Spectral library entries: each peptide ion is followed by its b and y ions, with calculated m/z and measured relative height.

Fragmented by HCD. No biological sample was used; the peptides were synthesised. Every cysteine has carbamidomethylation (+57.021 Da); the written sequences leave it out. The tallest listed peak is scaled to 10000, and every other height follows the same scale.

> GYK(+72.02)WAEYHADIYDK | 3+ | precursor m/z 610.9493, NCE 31
(1410.632,194) y(11)
(1293.553,65) b(10)
(1224.553,2988) y(10)
(1153.516,1470) y(9)
(1024.473,2583) y(8)
(970.430,235) b(7)
(887.410,210) y(13)++
(861.410,3057) y(7)
(807.367,284) b(6)
(805.878,2021) y(12)++
(724.351,5073) y(6)
(705.820,5557) y(11)++
(678.325,312) b(5)
(653.314,3049) y(5)
(612.780,6025) y(10)++
(607.287,400) b(4)
(577.262,2729) y(9)++
(538.287,3604) y(4)
(512.740,2147) y(8)++
(431.209,1500) y(7)++
(425.203,4661) y(3)
(421.208,6567) b(3)
(404.187,101) b(6)++
(339.666,99) b(5)++
(262.140,5142) y(2)
(221.092,10000) b(2)
(213.105,557) y(3)++
(147.113,6851) y(1)

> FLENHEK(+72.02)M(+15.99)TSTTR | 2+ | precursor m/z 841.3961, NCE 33
(770.347,9365) b(6)
(712.329,9692) y(6)
(646.799,10000) y(10)++
(565.294,9380) y(5)
(261.160,9590) b(2)

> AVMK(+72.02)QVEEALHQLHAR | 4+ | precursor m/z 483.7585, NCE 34
(1203.623,2218) y(10)
(874.501,3069) y(7)
(761.417,8701) y(6)
(651.849,2671) y(11)++
(624.358,10000) y(5)
(602.315,5151) y(10)++
(537.794,4099) y(9)++
(502.269,2499) b(4)
(496.299,5679) y(4)
(473.272,3418) y(8)++
(437.754,2725) y(7)++
(383.215,3376) y(3)
(381.212,9976) y(6)++
(246.156,3240) y(2)
(175.119,3110) y(1)
(171.113,4148) b(2)

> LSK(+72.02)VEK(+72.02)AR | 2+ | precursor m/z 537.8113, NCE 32
(961.531,3459) y(7)
(900.504,4) b(7)
(874.499,4116) y(6)
(829.467,81) b(6)
(674.383,10000) y(5)
(629.350,73) b(5)
(575.315,7798) y(4)
(500.308,349) b(4)
(481.269,1583) y(7)++
(446.272,1993) y(3)
(437.753,1932) y(6)++
(401.239,1565) b(3)
(337.695,45) y(5)++
(288.161,2421) y(4)++
(246.156,1121) y(2)
(201.123,1387) b(2)
(175.119,1088) y(1)

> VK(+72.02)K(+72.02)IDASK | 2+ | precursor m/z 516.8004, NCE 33
(933.525,4487) y(7)
(799.456,62) b(6)
(733.409,10000) y(6)
(728.419,215) b(5)
(613.392,226) b(4)
(533.293,3232) y(5)
(500.308,1682) b(3)
(467.266,3462) y(7)++
(420.209,2698) y(4)
(400.232,74) b(6)++
(367.208,87) y(6)++
(364.713,75) b(5)++
(305.182,2238) y(3)
(300.192,2805) b(2)
(234.145,1486) y(2)
(147.113,1591) y(1)

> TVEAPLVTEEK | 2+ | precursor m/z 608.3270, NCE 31
(1069.541,51) b(10)
(1015.531,7344) y(9)
(886.488,3206) y(8)
(815.451,5405) y(7)
(811.456,114) b(8)
(605.314,1418) y(5)
(557.803,155) y(10)++
(506.246,3811) y(4)
(408.229,1730) y(7)++
(401.203,1354) b(4)
(330.166,3652) b(3)
(276.155,511) y(2)
(201.123,8853) b(2)
(147.113,10000) y(1)

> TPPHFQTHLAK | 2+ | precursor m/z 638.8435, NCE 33
(1078.579,10000) y(9)
(981.526,2207) y(8)
(844.468,3333) y(7)
(697.399,1075) y(6)
(588.320,6802) y(10)++
(539.793,3130) y(9)++
(491.267,2732) y(8)++
(331.234,1829) y(3)
(218.150,2908) y(2)
(199.108,3291) b(2)
(147.113,1888) y(1)

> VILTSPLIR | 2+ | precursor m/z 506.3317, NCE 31
(912.588,517) y(8)
(799.504,10000) y(7)
(686.420,5298) y(6)
(585.372,2291) y(5)
(514.324,70) b(5)
(498.340,1482) y(4)
(456.797,35) y(8)++
(427.292,137) b(4)
(401.287,96) y(3)
(400.255,173) y(7)++
(326.244,352) b(3)
(293.190,186) y(5)++
(288.203,792) y(2)
(249.674,90) y(4)++
(213.160,4333) b(2)
(175.119,3264) y(1)

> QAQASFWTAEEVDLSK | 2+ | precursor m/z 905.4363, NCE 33
(1482.711,3979) y(13)
(1411.674,5625) y(12)
(1324.642,5366) y(11)
(1177.573,10000) y(10)
(991.494,9116) y(9)
(890.447,7495) y(8)
(819.409,5410) y(7)
(690.367,5215) y(6)
(561.324,4246) y(5)
(462.256,7388) y(4)
(399.199,1064) b(4)
(347.229,4062) y(3)
(328.162,7026) b(3)
(234.145,6348) y(2)
(200.103,8574) b(2)
(147.113,4617) y(1)